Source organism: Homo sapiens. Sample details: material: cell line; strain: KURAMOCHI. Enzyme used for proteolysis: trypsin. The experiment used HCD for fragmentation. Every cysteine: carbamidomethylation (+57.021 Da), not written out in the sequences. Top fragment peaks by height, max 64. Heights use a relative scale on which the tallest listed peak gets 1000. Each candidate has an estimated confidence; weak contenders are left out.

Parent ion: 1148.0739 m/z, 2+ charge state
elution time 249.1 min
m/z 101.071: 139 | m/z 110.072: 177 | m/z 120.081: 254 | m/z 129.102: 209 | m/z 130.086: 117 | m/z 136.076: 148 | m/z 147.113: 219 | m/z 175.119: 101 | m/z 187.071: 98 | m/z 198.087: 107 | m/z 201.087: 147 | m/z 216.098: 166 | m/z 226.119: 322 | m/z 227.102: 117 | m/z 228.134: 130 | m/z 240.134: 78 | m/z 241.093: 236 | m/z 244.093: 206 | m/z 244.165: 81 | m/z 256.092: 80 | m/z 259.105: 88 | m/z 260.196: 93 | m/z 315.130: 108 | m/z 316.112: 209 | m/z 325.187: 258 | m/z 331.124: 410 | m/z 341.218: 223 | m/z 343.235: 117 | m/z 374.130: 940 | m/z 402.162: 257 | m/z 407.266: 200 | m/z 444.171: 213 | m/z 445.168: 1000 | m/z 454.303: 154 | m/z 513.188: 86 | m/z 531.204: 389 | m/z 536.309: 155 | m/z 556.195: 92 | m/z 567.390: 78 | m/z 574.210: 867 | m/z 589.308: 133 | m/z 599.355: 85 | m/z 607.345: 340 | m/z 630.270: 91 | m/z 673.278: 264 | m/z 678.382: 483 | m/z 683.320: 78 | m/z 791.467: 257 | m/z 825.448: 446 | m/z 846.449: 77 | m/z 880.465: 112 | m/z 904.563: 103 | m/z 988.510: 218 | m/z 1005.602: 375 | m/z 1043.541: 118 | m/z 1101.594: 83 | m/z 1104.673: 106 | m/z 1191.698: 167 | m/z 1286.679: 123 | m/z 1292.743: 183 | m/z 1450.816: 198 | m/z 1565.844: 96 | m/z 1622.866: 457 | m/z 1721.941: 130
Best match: [Carbamyl]-SQDAEVGDGTTSVTLLAAEFLK - almost certain, 99%
PTMs: carbamylation on the N-terminus | Chemical formula: C98H159N25O38 | Monoisotopic mass: 2294.1278 Da | Explained intensity: 67% | Bonds covered: 18 of 21 | Species: Homo sapiens
Peak identities:
147.113 y1+
260.196 y2+
407.266 y3+
536.309 y4+
607.345 y5+
678.382 y6+
791.467 y7+
1005.602 y9+
1104.673 y10+
1191.698 y11+
1292.743 y12+
1450.816 y14+
1565.844 y15+
1622.866 y16+
1721.941 y17+
259.105 b2+
374.130 b3+
445.168 b4+
574.210 b5+
673.278 b6+
129.102 y1-H2O+
130.086 y1-NH3+
241.093 b2-H2O+
556.195 b5-H2O+
187.071 internal DA
201.087 internal AE
216.098 internal QD-CO
244.093 internal QD
315.130 internal QDA
316.112 internal DAE
331.124 internal GDGT
444.171 internal QDAE
101.071 imm. Q
120.081 imm. F